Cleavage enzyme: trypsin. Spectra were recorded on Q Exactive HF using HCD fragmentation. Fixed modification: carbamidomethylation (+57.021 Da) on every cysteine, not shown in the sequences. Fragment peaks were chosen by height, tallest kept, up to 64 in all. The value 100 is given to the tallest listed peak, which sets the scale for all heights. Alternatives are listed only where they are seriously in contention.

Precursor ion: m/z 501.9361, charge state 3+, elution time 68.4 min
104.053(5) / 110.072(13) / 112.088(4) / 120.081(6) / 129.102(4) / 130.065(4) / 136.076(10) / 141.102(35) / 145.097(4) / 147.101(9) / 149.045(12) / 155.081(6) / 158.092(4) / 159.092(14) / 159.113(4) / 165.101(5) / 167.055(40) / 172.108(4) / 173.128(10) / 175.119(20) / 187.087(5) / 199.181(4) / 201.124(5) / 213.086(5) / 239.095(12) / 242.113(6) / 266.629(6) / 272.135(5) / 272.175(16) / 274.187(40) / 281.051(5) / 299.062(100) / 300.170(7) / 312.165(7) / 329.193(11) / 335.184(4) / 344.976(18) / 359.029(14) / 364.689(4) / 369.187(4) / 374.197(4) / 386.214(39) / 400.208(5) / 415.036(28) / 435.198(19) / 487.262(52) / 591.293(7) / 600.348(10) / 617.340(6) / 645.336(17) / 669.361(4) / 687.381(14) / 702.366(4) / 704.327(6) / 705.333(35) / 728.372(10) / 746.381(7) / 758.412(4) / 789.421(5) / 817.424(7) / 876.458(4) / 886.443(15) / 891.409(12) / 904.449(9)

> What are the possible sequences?
DRYPLTASLTGPGR, firm, 99%

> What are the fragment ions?
ion	m/z
y1	175.12
y3	329.19
y3^2	165.10
y4	386.21
y5	487.26
y6	600.35
y7	687.38
y8	758.41
b2	272.14
b3	435.20
b4^2	266.63
b5	645.34
b6	746.38
b7	817.42
b8	904.45
y1-NH3	158.09
y3-NH3	312.17
y4-NH3	369.19
y7-H2O	669.36
y7-H2O^2	335.18
b6-H2O	728.37
b6-H2O^2	364.69
b7-H2O^2	400.21
b8-H2O	886.44
a5	617.34
a7	789.42
a8	876.46
imm. R-NH3	112.09
imm. Y	136.08